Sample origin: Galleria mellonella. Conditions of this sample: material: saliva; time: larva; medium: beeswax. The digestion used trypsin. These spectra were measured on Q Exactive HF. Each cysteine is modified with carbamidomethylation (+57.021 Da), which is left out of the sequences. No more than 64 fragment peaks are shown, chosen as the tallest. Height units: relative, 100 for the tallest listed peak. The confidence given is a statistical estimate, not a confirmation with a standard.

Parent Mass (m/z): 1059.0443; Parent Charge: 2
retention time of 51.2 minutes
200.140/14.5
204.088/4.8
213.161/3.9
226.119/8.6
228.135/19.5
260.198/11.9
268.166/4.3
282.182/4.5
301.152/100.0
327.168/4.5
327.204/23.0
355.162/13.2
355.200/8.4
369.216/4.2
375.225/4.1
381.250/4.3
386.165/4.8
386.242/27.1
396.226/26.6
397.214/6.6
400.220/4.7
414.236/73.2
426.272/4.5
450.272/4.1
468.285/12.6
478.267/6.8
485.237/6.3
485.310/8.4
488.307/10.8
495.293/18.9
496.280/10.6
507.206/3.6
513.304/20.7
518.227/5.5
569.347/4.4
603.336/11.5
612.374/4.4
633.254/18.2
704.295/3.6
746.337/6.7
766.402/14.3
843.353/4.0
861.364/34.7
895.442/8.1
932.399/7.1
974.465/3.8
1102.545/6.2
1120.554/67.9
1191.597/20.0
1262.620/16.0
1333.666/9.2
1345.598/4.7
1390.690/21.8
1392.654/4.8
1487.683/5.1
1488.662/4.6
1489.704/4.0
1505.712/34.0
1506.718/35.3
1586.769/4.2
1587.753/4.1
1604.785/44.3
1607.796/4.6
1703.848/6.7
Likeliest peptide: SVNLVVN(+0.98)GAAAPQEYDLDIK [99%]
Elemental formula: C93H149N23O33
Precursor mass error: +2.5 ppm
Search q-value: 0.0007
Neutral mass: 2116.074 Da
Order not fixed by the main ion series: S1-N3, P12-Q13, I19-K20
Peak labels:
200.140 → internal-NL-CO
213.161 → internal-LV
226.119 → internal-PQ
228.135 → internal-NL
260.198 → y2
301.152 → b3
327.204 → internal-VNL
355.162 → internal-PQE
375.225 → y3
386.242 → a4
396.226 → b4-H2O
414.236 → b4
426.272 → internal-VNLV
485.310 → a5
488.307 → y4
495.293 → b5-H2O
496.280 → b5-NH3
507.206 → internal-YDLD
513.304 → b5
518.227 → internal-PQEY
603.336 → y5
612.374 → b6
633.254 → internal-PQEYD
746.337 → internal-PQEYDL
766.402 → y6
895.442 → y7
1102.545 → y9-H2O
1120.554 → y9
1191.597 → y10
1262.620 → y11
1333.666 → y12
1390.690 → y13
1505.712 → y14
1506.718 → y14 M+1
1586.769 → y15-H2O
1587.753 → y15-NH3
1604.785 → y15
1703.848 → y16